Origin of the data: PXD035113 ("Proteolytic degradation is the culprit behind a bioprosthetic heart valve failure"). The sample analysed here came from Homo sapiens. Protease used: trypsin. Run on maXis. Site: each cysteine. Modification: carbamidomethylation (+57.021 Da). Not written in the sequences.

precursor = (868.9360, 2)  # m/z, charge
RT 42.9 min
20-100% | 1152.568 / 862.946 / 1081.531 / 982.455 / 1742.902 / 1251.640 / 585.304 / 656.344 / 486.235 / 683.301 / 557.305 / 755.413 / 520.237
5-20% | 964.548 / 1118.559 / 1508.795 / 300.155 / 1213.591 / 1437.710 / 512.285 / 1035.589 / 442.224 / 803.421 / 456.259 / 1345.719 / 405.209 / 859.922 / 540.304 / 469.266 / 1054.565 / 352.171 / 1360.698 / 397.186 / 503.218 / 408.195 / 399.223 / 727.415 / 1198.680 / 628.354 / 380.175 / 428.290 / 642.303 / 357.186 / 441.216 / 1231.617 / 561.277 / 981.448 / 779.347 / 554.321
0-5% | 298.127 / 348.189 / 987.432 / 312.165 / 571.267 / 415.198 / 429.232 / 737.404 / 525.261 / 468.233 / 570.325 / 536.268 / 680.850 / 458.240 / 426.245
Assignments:
| m/z | ion |
|---|---|
| 300.155 | b3+ |
| 348.189 | y3+ |
| 397.186 | int EWV-H2O |
| 405.209 | y4+ |
| 415.198 | int EWV |
| 456.259 | int WVAV |
| 458.240 | a4+ |
| 486.235 | b4+ |
| 520.237 | y5+ |
| 557.305 | a5+ |
| 585.304 | b5+ |
| 656.344 | b6+ |
| 683.301 | y6+ |
| 727.415 | a7+ |
| 737.404 | b7-H2O+ |
| 755.413 | b7+ |
| 859.922 | precursor-H2O++ |
| 982.455 | y8+ |
| 1054.565 | b9+ |
| 1081.531 | y9+ |
| 1152.568 | y10+ |
| 1251.640 | y11+ |
| 1437.710 | y12+ |
Peptide candidates:
#1 GLEWVAVIWYDGSNK: 99%
Mods: none
Formula: C82H117N19O23
Calculated mass: 1735.8570 Da
Mass error: +0.3 ppm
Intensity explained: 56%
Backbone bonds with an ion: 9 of 14
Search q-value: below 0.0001
Protein match: Immunoglobulin heavy variable 3-33 (IGHV3-33, P01772)
Protein positions: 63-77
Taxon: Homo sapiens
Measured neutral mass: 1735.857 Da